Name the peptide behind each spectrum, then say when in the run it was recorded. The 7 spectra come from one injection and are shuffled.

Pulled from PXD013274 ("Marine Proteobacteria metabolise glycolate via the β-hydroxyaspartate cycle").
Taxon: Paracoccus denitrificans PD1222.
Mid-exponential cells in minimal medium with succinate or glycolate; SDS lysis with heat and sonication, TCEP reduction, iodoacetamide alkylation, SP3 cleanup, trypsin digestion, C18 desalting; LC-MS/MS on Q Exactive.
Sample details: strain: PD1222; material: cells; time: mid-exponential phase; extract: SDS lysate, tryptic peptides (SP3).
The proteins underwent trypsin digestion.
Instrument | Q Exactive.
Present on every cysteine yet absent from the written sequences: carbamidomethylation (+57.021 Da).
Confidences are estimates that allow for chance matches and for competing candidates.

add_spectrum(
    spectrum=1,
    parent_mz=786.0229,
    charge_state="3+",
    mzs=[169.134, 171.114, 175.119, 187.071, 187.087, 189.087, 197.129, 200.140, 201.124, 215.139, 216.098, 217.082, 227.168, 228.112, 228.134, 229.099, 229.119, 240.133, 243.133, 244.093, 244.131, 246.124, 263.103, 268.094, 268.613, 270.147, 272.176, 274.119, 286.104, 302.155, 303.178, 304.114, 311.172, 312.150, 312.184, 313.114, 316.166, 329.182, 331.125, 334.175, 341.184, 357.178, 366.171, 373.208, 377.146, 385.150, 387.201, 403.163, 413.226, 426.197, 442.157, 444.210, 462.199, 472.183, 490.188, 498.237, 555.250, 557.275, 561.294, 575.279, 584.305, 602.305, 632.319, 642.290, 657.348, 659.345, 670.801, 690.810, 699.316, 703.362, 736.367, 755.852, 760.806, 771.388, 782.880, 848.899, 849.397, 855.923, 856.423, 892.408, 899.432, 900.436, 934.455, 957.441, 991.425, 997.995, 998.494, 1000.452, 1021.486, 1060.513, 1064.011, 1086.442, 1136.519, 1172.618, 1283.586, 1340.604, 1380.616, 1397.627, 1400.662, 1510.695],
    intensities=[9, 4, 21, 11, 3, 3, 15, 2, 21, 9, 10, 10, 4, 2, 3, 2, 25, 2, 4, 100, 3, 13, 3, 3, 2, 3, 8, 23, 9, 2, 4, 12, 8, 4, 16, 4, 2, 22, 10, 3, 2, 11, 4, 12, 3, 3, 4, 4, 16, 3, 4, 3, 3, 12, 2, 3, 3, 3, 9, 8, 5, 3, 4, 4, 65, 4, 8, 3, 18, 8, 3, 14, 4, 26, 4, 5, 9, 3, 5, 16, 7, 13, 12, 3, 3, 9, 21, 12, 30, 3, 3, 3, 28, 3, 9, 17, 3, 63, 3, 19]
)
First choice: GGEISESWLGGFDSYNPFTHR
ID confidence: confident, 99%
What each peak is: b3 244.093, y5 657.348, y12 1397.627, y8 1021.486, y9 1136.519, y6 771.388, internal SW 274.119, a4 329.182, internal IS 201.124, y1 175.119, y12++ 699.316, y11 1340.604, y3 413.226, y15++ 892.408, y13++ 755.852, internal SW-CO 246.124, y7 934.455, y17++ 1000.452, internal SES 304.114, internal GE 187.071, b4 357.178, internal SE 217.082, a3 216.098, internal EI-CO 215.139, internal SES-H2O 286.104, y10 1283.586, y14++ isotope 849.397, y11++ 670.801, y14++ 848.899, internal SWL 387.201, internal EI 243.133, internal ESW 403.163, y10++ 642.290, internal LG 171.114, internal SE-CO 189.087, b5 444.210, internal GGFD 377.146, y12-NH3++ 690.810, b5-H2O 426.197, internal SYNP 462.199, internal FD 263.103, internal ESW-H2O 385.150, internal LGG 228.134
RT: 109.3 min

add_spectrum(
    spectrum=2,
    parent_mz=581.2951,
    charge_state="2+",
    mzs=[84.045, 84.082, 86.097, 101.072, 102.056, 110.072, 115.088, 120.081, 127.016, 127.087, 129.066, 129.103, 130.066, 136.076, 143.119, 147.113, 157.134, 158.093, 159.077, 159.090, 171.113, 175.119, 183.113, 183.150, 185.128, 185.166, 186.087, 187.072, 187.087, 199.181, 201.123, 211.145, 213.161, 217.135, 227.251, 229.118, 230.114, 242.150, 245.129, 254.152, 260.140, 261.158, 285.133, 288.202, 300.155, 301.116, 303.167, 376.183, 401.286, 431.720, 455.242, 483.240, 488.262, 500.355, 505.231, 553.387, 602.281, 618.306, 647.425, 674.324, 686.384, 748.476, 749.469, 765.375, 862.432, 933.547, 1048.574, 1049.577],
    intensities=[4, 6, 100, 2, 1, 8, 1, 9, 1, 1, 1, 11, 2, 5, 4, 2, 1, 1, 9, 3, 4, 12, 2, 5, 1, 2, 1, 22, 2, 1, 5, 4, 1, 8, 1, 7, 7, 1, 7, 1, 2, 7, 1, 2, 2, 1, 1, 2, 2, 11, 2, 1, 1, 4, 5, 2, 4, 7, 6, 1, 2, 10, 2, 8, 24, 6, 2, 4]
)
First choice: DALPFLEDGGK
ID confidence: confident, 99%
What each peak is: imm(L/I) 86.097, y8 862.432, b2 187.072, y8++ 431.720, y1-H2O 129.103, imm(F) 120.081, a2 159.077, internal PF-CO 217.135, y7 765.375, y6 618.306, y3 261.158, internal PF 245.129, imm(K-NH3) 84.082, y5 505.231, internal LP-CO 183.150, internal LP 211.145, imm(E-H2O) 84.045, internal PFLED 602.281, y4 376.183, y1 147.113, b3 300.155, internal AL-CO 157.134, imm(E) 102.056, y9++ 488.262, internal AL 185.128
Probable co-eluting peptide: LDGQTFVIIR/2 at m/z 581.34, with y1 175.119, b2 229.118, y2 288.202, y3 401.286, y4 500.355, y5 647.425, y6 748.476, y8 933.547, y9 1048.574
RT: 75.7 min

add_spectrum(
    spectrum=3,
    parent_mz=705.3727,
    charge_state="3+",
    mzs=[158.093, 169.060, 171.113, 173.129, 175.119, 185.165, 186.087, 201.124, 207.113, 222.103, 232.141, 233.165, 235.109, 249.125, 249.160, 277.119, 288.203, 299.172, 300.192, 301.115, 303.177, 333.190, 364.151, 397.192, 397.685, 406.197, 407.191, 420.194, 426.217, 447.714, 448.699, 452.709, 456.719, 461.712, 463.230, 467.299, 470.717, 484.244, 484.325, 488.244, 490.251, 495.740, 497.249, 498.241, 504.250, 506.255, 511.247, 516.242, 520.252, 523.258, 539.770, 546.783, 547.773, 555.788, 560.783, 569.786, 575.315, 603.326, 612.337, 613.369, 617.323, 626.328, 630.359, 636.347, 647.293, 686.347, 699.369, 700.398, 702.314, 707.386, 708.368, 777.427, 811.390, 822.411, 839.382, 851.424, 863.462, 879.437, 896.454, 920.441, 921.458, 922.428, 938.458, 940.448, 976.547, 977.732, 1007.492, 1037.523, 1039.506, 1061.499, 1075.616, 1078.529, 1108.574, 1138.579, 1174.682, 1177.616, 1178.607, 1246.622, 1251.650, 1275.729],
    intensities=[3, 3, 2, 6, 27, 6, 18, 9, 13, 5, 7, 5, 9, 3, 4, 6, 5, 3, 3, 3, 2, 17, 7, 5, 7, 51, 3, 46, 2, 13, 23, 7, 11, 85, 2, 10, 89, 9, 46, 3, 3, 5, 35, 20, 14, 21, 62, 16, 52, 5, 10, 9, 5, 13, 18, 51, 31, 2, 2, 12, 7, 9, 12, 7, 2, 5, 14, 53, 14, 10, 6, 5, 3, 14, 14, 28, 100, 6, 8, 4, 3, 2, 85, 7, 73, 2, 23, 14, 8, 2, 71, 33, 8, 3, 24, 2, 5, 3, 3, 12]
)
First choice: ERTEWHTVVIYSEPLVR
ID confidence: confident, 99%
What each peak is: y7 863.462, b7++ 470.717, b7-H2O++ 461.712, y8 976.547, y9 1075.616, b8-H2O++ 511.247, y6 700.398, b8++ 520.252, b9++ 569.786, b6++ 420.194, y4 484.325, y1 175.119, y10 1174.682, b9-H2O++ 560.783, b4 516.242, precursor-H2O+++ 699.369, b6 839.382, b5 702.314, y5 613.369, y11 1275.729, y4-NH3 467.299, b10++ 626.328, internal TV 201.124, b8 1039.506, b10-H2O++ 617.323, internal TV-CO 173.129, y1-NH3 158.093, b10 1251.650, internal TVV 300.192, a6 811.390, a4 488.244
Probable co-eluting peptide: ANISHLADGQAVSFEIETGR/3 at m/z 705.69, with b2 186.087, y2 232.141, b3 299.172, y3 333.190, y5 575.315, b6 636.347, b7 707.386, b8 822.411, y7 851.424, b9 879.437, y8 938.458, b10 1007.492, y9 1037.523, b11 1078.529
RT: 70.1 min

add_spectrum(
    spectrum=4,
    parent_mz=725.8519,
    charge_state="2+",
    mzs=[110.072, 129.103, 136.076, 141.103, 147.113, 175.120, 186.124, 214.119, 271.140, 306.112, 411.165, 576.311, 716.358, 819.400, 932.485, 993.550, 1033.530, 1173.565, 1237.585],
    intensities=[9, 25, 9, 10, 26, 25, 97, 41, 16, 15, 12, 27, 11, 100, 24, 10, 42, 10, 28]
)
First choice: NVGM(ox)TIGADGSISGR
ID confidence: confident, 99%
What each peak is: y9 819.400, a2 186.124, y11 1033.530, b2 214.119, y13 1237.585, y6 576.311, y1 175.120, y10 932.485, b3 271.140, internal GM(ox)T 306.112
RT: 31.9 min

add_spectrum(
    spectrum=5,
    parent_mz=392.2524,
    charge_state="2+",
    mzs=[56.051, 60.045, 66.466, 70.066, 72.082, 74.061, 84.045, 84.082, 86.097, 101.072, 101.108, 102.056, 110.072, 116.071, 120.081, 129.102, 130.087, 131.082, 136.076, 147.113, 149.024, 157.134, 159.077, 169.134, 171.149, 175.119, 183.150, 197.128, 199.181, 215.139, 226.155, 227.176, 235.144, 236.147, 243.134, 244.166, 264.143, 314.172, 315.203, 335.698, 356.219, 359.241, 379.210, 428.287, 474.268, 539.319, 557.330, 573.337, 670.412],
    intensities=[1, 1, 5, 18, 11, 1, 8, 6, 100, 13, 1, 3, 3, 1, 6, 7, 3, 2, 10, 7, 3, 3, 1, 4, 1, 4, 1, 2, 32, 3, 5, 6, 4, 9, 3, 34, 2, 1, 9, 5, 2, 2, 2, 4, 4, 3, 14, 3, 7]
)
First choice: LLEIAPK
ID confidence: confident, 99%
What each peak is: imm(L/I) 86.097, y2 244.166, a2 199.181, imm(P) 70.066, y5 557.330, y3 315.203, imm(E-H2O) 84.045, y6 670.412, y1-H2O 129.102, y1 147.113, b2 227.176, imm(K-NH3) 84.082, y2-H2O 226.155, y4 428.287, internal LE 243.134, imm(E) 102.056, internal LE-CO 215.139, y5-H2O 539.319, y1-NH3 130.087, b3 356.219, imm(K) 101.108, internal EIA 314.172
RT: 42.5 min

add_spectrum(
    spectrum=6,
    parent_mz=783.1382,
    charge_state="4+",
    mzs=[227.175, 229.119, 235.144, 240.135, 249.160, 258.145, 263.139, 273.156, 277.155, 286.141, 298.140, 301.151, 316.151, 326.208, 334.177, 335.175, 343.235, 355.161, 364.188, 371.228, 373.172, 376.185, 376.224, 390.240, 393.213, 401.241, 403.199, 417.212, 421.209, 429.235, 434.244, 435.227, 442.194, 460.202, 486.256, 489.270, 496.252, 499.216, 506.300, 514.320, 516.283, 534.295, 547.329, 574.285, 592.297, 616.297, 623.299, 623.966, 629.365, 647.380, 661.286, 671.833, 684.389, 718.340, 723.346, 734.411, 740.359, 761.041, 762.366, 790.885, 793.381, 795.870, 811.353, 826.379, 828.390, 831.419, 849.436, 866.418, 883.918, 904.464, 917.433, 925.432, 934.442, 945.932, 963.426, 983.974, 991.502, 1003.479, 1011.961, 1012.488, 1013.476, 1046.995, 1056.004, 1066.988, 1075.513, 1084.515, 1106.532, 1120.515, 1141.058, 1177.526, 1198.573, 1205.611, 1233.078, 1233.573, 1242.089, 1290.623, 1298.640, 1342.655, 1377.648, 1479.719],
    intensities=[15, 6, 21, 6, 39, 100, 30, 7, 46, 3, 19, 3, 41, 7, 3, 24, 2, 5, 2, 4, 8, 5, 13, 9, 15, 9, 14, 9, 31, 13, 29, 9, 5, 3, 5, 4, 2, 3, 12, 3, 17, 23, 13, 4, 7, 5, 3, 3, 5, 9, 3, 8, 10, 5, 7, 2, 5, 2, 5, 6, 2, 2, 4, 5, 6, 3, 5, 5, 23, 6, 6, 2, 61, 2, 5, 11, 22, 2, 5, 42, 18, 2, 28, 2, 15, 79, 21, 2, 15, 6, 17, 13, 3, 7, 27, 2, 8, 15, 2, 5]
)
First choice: SAVYLLSDLGSGVTGETHHVDSGYHIVGMK
ID confidence: confident, 99%
What each peak is: b3 258.145, y21++ 1084.515, y17++ 934.442, internal YL 277.155, internal LSD 316.151, internal YL-CO 249.160, b4 421.209, internal VY 263.139, y4 434.244, y20++ 1056.004, y24++ 1242.089, y3 335.175, y16++ 883.918, b5 534.295, y9 991.502, y10 1106.532, internal VY-CO 235.144, internal LSD-H2O 298.140, b5-H2O 516.283, y23++ 1198.573, y12 1342.655, y22++ 1141.058, internal LL 227.175, a4 393.213, y21-H2O++ 1075.513, b4-H2O 403.199, internal VYL 376.224, y11 1205.611, internal LLSD 429.235, y5 547.329, a5 506.300, y18++ 983.974, y6 684.389, b6 647.380, y4-NH3 417.212, internal YLL 390.240, internal SDLG 373.172, y25++ 1298.640, y12++ 671.833, y21+++ 723.346, y24-NH3++ 1233.573, b3-H2O 240.135, y8 904.464, internal DL 229.119, y14++ 790.885, y24+++ 828.390, b8 849.436, b6-H2O 629.365, y13 1479.719, y13++ 740.359, internal GSGV 301.151, internal AVY 334.177, y24-H2O++ 1233.078, internal DLG 286.141, b8-H2O 831.419, y17+++ 623.299, y22+++ 761.041, y19-H2O++ 1003.479, y9++ 496.252, b7 734.411, y17-H2O++ 925.432, y20-H2O++ 1046.995
RT: 86.7 min

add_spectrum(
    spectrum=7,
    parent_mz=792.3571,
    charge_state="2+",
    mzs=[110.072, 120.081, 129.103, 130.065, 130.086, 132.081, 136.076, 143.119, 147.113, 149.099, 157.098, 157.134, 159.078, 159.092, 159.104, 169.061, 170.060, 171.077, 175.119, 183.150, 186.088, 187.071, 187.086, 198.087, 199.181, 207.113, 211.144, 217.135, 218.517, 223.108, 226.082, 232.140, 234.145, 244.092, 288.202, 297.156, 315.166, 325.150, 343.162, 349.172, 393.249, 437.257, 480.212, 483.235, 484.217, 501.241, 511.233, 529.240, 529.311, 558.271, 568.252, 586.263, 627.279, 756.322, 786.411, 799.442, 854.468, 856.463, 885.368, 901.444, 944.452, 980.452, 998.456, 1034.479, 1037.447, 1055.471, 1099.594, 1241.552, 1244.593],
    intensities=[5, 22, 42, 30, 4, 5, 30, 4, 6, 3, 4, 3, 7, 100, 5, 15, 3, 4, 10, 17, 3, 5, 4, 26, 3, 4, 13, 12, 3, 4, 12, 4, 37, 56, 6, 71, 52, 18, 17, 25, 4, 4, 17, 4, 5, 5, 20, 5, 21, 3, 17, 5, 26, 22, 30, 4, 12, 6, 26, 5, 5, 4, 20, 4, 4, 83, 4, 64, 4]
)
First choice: EGGVWGLEEFMDSK
ID confidence: probable, 90%
Other possibilities: EGGVWGIEEFMDSK (unlikely, 10%)
Leucine and isoleucine cannot be told apart here.
What each peak is (best match): imm(W) 159.092, y9 1055.471, y10 1241.552, b3 244.092, a4 315.166, y1-H2O 129.103, y2 234.145, y7 885.368, y5 627.279, y3 349.172, y6 756.322, imm(F) 120.081, b5-H2O 511.233, y8 998.456, b4-H2O 325.150, y4 480.212, b4 343.162, b6-H2O 568.252, b2-H2O 169.061, b3-H2O 226.082, a2 159.078, y1 147.113, b5 529.240, b2 187.071, b6 586.263, y1-NH3 130.086, internal GV 157.098, a6 558.271
RT: 103.4 min